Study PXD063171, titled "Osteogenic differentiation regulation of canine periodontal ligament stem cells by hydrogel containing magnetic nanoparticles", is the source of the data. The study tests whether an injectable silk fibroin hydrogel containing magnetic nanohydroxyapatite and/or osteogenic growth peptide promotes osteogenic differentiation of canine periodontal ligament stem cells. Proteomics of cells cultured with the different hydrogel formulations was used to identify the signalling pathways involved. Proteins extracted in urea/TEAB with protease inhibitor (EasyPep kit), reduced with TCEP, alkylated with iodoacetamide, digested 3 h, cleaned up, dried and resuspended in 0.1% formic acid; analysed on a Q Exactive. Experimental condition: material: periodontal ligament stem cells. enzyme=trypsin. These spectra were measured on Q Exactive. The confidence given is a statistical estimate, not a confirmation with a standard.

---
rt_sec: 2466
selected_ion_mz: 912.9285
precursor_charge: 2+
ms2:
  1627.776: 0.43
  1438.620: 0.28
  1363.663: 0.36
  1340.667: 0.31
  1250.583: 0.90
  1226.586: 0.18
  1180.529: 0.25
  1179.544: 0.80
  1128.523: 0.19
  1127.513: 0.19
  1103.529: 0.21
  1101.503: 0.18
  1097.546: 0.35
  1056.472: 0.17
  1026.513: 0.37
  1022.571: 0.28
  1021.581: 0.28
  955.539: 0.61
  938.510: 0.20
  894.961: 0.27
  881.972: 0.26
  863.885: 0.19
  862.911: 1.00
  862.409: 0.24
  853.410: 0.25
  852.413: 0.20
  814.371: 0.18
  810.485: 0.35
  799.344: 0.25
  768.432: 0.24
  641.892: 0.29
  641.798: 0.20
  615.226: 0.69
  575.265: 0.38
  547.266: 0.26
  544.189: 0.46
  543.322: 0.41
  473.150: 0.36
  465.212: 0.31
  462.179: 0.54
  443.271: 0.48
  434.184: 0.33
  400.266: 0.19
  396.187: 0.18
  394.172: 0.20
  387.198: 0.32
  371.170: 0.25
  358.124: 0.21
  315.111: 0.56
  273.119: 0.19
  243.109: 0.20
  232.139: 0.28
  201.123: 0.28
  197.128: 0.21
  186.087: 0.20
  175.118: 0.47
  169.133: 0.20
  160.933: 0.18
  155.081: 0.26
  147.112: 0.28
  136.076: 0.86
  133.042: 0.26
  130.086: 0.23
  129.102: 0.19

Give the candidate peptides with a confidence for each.
PGC(+57.02)FIAGADINMLASC(+57.02)K - 0.99

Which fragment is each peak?
y1-H2O 129.102
y1-NH3 130.086
C(cam) immonium 133.042
y1 147.112
b2 155.081
b3 315.111
y3 394.172
a4 434.184
b4 462.179
y4 465.212
a5 547.266
b5 575.265
y11 1179.544
y12 1250.583
y13 1363.663

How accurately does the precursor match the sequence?
Theoretical m/z 912.9257; mass error +3.1 ppm.

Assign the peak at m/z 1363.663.
Ion: y13. m/z: 1363.663. Corresponds to the last 13 residues (IAGADINMLASCK), charge 1+.

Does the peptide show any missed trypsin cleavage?
Zero missed sites.

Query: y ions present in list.
y1, y3, y4, y11, y12 and y13.